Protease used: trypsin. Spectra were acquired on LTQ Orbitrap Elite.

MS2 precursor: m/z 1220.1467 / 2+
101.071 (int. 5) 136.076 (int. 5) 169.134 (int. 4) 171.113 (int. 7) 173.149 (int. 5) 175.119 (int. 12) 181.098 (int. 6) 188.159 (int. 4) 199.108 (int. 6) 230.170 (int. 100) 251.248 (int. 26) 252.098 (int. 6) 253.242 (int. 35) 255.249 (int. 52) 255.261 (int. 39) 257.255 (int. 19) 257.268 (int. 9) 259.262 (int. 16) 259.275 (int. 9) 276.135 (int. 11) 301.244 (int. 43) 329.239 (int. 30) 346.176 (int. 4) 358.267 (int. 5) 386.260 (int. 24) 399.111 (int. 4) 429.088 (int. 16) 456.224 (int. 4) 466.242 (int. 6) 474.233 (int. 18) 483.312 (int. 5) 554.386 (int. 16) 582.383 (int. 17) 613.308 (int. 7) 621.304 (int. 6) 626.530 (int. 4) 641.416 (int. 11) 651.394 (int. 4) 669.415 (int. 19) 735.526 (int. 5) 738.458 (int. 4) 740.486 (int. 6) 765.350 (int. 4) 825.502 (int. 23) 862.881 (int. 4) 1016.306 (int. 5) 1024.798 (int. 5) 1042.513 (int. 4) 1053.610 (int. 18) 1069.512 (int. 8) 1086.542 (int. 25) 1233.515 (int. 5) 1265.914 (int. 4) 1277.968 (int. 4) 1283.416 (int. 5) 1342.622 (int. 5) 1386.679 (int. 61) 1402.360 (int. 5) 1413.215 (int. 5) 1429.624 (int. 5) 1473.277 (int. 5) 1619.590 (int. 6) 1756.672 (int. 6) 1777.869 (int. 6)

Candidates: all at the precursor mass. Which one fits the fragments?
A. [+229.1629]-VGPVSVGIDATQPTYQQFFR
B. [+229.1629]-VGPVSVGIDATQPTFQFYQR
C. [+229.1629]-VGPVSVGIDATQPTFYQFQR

Best fit: B

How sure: firm, 99%
Interpreted peaks: [(101.071, "immonium Q"), (136.076, "immonium Y"), (175.119, "y1"), (230.170, "cleaved tag"), (301.244, "a1"), (329.239, "b1"), (346.176, "internal-PTF"), (358.267, "a2"), (386.260, "b2"), (466.242, "y3"), (474.233, "internal-QPTF"), (483.312, "b3"), (554.386, "a4"), (582.383, "b4"), (613.308, "y4"), (621.304, "internal-PTFQF"), (641.416, "a5"), (669.415, "b5"), (825.502, "b7"), (1053.610, "b9"), (1069.512, "y8-NH3"), (1086.542, "y8"), (1386.679, "y11")]